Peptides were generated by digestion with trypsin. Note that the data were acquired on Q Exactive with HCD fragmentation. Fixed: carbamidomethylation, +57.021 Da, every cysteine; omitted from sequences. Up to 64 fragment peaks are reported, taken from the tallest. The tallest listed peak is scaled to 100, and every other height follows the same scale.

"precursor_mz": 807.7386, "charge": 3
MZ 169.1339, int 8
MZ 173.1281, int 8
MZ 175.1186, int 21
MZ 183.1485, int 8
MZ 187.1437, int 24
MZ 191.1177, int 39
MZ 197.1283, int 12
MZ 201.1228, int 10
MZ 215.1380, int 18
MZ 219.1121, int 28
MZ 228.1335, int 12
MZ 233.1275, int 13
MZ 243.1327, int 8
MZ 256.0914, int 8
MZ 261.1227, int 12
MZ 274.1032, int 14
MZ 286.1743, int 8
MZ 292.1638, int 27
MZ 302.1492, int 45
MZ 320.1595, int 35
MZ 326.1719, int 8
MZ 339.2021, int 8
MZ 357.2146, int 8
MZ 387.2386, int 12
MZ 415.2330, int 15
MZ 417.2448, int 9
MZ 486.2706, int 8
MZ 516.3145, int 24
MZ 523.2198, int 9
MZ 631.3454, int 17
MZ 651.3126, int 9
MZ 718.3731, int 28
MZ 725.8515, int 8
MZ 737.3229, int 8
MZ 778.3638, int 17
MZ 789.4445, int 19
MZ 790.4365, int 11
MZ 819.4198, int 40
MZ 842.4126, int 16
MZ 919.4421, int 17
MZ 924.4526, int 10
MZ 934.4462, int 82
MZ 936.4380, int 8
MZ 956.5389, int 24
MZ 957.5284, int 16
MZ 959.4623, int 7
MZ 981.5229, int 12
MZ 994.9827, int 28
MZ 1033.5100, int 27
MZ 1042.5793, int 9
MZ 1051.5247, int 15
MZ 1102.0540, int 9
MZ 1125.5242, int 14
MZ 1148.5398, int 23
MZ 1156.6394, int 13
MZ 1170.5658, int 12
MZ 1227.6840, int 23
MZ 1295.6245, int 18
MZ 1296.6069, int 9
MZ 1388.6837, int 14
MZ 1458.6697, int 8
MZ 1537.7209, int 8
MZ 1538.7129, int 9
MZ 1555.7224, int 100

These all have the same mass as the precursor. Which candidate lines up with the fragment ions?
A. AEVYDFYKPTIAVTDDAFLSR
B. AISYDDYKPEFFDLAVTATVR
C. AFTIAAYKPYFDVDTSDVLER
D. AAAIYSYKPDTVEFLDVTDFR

Choice C, AFTIAAYKPYFDVDTSDVLER.

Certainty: 99%
Explained peaks: y1 = 175.1186 | y3 = 417.2448 | y4 = 516.3145 | y5 = 631.3454 | y6 = 718.3731 | y7 = 819.4198 | y8 = 934.4462 | y9 = 1033.5100 | y10 = 1148.5398 | y12 = 1458.6697 | y13 = 1555.7224 | y13++ = 778.3638 | y14++ = 842.4126 | y16++ = 959.4623 | y17++ = 994.9827 | y18++ = 1051.5247 | y19++ = 1102.0540 | b2 = 219.1121 | b3 = 320.1595 | b12 = 1388.6837 | y13-H2O = 1537.7209 | b3-H2O = 302.1492 | b4-H2O = 415.2330 | b5-H2O = 486.2706 | a2 = 191.1177 | a3 = 292.1638 | internal TI-CO = 187.1437 | internal TI-H2O = 197.1283 | internal TI = 215.1380 | internal PY-CO = 233.1275 | internal LE = 243.1327 | internal PY = 261.1227 | internal TIA = 286.1743 | internal TIAA = 357.2146 | internal PYFD = 523.2198 | y13-H2O isotope = 1538.7129